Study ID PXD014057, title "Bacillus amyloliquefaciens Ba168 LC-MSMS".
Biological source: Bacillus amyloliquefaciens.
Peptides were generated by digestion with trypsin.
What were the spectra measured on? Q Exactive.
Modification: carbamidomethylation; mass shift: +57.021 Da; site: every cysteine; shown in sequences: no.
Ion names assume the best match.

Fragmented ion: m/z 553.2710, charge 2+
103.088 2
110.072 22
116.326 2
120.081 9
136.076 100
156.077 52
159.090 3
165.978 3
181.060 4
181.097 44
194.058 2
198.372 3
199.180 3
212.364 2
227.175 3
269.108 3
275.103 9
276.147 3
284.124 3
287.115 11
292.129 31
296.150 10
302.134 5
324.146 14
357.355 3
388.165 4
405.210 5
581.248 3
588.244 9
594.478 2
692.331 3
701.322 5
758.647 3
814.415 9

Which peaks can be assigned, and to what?
156.077 = y1 +H; 287.115 = y2 +M; 388.165 = y3 +T; 588.244 = y5 +AE; 701.322 = y6 +L; 814.415 = y7 +L; 292.129 = b2 +YQ; 405.210 = b3 +L; 269.108 = y2-H2O; 275.103 = b2-NH3; 199.180 = LL-CO internal; 227.175 = LL internal; 284.124 = AET-H2O internal; 302.134 = AET internal; 110.072 = immonium H; 136.076 = immonium Y

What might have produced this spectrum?
* YQLLAETMH [0.99]

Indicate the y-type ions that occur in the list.
y1, y2, y3, y5, y6 and y7.

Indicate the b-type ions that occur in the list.
b2 and b3.

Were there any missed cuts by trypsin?
There are none.

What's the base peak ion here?
The peak at m/z 136.076 is assigned to immonium Y, which represents the immonium ion of tyrosine.